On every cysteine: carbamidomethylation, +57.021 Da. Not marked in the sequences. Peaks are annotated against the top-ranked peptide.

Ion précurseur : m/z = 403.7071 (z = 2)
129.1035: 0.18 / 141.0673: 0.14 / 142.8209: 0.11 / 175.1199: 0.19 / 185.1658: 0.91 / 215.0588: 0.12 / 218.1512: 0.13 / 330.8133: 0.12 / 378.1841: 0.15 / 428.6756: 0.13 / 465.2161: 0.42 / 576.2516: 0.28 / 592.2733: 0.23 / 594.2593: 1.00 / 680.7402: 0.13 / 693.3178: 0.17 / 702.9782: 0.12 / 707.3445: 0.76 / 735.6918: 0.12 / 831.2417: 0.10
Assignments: 218.1512 -> y2 +AK | 378.1841 -> y3 +C | 465.2161 -> y4 +S | 594.2593 -> y5 +E | 707.3445 -> y6 +L | 129.1035 -> y1-H2O | 576.2516 -> y5-H2O | 185.1658 -> a2
Leading candidate: VLESCAK
Posterior probability: 0.99
Mods: only the fixed ones
Elemental formula: C33H59N9O12S
Monoisotopic mass: 805.4004 Da
Error: -0.9 ppm
Observed mass: 805.400 Da

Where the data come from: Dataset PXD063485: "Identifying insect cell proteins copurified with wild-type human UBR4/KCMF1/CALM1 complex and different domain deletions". This one is from Trichoplusia ni. Experimental condition: strain: High Five cells; material: purified recombinant human UBR4/KCMF1/CALM1 complex with copurified insect proteins; extract: HisTrap affinity and size-exclusion purification. The digesting enzyme was trypsin. Instrument: Orbitrap Exploris 480; fragmentation: HCD.